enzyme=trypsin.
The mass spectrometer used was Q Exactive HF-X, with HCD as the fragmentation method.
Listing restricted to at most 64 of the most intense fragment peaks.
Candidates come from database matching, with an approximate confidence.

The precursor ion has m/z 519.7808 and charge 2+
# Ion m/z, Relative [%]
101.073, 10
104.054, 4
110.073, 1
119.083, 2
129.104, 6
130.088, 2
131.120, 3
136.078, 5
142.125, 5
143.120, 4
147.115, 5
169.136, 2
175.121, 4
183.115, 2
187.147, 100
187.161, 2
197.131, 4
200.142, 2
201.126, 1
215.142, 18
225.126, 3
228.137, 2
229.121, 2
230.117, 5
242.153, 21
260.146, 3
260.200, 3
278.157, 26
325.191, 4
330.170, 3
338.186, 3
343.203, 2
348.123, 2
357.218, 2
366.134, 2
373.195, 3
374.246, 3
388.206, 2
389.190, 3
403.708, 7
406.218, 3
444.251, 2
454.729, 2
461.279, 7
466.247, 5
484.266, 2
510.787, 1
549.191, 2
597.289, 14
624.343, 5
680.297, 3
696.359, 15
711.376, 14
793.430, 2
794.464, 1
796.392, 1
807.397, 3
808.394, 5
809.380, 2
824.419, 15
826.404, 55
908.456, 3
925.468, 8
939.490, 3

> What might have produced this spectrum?
ITQVMQYR
Posterior probability: 0.99
Other contenders: none

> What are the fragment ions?
y(1) +R	175.12
y(2) +Y	338.19
y(3) +Q	466.25
y(4) +M	597.29
y(5) +V	696.36
y(6) +Q	824.42
y(7) +T	925.47
b(2) +IT	215.14
b(3) +Q	343.20
y(6)-NH3	807.40
y(7)-NH3^2	454.73
b(2)-H2O	197.13
b(3)-H2O	325.19
a(2)	187.15
int QV-CO	200.14
int QV	228.14
int TQ	230.12
Imm-Q	101.07
Imm-M	104.05
Imm-Y	136.08
Probably co-isolated: TLDSYSNLK, charge 2, m/z 520.78; its peaks: y(1) 147.12, y(2) 260.20, b(3) 330.17, y(3) 374.25, y(4) 461.28, y(5) 624.34, y(6) 711.38, y(7) 826.40, y(8) 939.49